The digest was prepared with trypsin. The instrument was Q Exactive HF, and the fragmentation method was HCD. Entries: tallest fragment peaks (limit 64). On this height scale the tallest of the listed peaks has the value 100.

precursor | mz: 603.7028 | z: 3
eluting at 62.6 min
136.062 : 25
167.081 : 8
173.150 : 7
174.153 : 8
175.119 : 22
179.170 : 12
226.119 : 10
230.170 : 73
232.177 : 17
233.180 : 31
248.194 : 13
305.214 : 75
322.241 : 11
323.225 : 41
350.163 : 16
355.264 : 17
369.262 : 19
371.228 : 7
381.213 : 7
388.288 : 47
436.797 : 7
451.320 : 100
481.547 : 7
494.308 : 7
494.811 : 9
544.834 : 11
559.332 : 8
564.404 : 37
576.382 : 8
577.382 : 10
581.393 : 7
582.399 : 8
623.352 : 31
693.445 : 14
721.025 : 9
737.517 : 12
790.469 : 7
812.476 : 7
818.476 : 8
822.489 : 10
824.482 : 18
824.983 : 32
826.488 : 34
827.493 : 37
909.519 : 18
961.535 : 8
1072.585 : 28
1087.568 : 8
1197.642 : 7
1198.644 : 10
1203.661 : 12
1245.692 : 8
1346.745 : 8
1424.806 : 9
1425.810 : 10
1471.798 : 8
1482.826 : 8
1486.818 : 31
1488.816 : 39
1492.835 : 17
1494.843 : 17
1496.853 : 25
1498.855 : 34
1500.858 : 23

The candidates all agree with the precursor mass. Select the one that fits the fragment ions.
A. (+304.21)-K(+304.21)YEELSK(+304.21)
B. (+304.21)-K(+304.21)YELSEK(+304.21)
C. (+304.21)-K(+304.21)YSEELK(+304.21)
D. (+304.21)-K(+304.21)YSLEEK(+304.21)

C: (+304.21)-K(+304.21)YSEELK(+304.21). b and y ions with a match: 5 for A, 5 for B, 11 for C and 7 for D.

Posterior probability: 0.99
Fragment assignments: 305.214 = tag ion; 369.262 = b1^2; 451.320 = y1; 494.308 = b3^2; 494.811 = b3^2 iso1; 564.404 = y2; 623.352 = b5^2; 693.445 = y3; 737.517 = b1; 822.489 = y4; 909.519 = y5; 1072.585 = y6; 1245.692 = b5